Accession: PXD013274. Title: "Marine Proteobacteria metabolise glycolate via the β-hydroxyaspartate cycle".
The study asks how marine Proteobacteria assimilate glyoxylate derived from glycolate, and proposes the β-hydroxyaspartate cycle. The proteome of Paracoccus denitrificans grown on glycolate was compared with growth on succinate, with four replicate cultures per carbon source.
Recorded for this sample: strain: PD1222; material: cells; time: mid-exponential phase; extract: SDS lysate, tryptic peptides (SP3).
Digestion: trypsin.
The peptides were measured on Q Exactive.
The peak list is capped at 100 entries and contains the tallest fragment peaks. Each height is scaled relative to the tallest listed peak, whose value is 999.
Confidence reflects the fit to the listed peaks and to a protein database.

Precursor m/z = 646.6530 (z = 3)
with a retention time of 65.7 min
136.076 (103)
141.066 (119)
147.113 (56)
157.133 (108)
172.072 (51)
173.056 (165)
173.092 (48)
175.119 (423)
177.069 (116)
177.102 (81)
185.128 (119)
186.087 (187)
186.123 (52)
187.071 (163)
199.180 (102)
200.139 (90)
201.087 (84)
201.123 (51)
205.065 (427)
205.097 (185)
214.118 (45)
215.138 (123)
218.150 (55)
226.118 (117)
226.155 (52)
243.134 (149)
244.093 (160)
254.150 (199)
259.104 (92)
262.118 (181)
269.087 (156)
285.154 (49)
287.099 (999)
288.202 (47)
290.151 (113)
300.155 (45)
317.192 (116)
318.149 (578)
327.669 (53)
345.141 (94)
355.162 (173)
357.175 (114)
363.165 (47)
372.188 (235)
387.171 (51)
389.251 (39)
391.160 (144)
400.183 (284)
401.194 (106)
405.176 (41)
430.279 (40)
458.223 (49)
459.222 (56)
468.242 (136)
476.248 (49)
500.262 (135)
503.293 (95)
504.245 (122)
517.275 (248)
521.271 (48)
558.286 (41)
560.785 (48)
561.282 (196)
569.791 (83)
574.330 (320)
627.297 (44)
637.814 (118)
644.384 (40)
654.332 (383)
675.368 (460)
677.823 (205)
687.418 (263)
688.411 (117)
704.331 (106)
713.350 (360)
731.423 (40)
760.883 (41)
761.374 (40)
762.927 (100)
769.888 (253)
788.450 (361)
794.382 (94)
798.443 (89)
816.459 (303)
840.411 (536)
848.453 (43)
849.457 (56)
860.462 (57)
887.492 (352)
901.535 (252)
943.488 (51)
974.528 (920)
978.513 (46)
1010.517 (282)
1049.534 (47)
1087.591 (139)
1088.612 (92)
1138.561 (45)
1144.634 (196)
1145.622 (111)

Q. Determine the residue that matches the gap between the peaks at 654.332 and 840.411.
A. The interval measures 186.079 and matches tryptophan (W), residue mass 186.079.

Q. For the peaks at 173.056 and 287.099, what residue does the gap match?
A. The interval measures 114.043 and matches asparagine (N), residue mass 114.043.

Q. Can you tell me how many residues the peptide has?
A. Residues: 18.

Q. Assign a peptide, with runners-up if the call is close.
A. DGNIIATDQGIWHAEAAR (99%)

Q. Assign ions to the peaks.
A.
173.056,b2
175.119,y1
259.104,a3
269.087,b3-H2O
285.154,internal GNI
287.099,b3
317.192,y3
327.669,y6++
345.141,internal TDQ
372.188,a4
400.183,b4
468.242,y8-H2O++
517.275,y5
560.785,y10-H2O++
561.282,y10-NH3++
569.791,y10++
654.332,y6
677.823,y12++
713.350,y13++
760.883,y14-H2O++
761.374,y14-NH3++
769.888,y14++
840.411,y7
1010.517,y9
Another precursor seems to contribute: M(ox)GLSAELANTLR (2+, m/z 646.34): b2 205.065, y2 288.202, b3 318.149, y3 389.251, y4 503.293, y5 574.330, y6 687.418, y7 816.459, y8 887.492, y9 974.528, y11 1144.634